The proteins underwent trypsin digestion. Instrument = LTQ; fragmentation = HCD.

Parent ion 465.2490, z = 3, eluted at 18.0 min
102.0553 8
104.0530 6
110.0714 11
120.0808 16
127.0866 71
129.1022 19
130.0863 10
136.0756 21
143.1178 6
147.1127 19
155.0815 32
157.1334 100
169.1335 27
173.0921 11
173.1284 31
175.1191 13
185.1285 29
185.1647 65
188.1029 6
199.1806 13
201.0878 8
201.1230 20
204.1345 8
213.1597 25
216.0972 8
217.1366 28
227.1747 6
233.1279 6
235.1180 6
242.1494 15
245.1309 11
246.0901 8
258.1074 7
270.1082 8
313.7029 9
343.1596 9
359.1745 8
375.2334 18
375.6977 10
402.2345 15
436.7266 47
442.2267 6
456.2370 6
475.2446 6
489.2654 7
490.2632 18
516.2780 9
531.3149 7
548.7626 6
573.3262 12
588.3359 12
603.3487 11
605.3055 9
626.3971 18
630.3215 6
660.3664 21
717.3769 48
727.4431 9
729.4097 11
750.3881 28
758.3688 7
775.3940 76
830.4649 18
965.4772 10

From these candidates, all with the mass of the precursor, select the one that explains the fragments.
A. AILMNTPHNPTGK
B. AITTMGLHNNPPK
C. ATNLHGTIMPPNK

A, sequence AILMNTPHNPTGK. Totals of matched b and y ions: 10 for A, 3 for B and 2 for C.

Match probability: 0.99
Matched peaks:
| m/z | ion |
|---|---|
| 147.1127 | y1 |
| 204.1345 | y2 |
| 402.2345 | y4 |
| 516.2780 | y5 |
| 750.3881 | y7 |
| 375.6977 | y7^2+ |
| 965.4772 | y9 |
| 548.7626 | y10^2+ |
| 605.3055 | y11^2+ |
| 185.1285 | b2 |
| 129.1022 | y1-H2O |
| 130.0863 | y1-NH3 |
| 157.1334 | a2 |
| 359.1745 | internal LMN |
| 104.0530 | M immonium |
| 110.0714 | H immonium |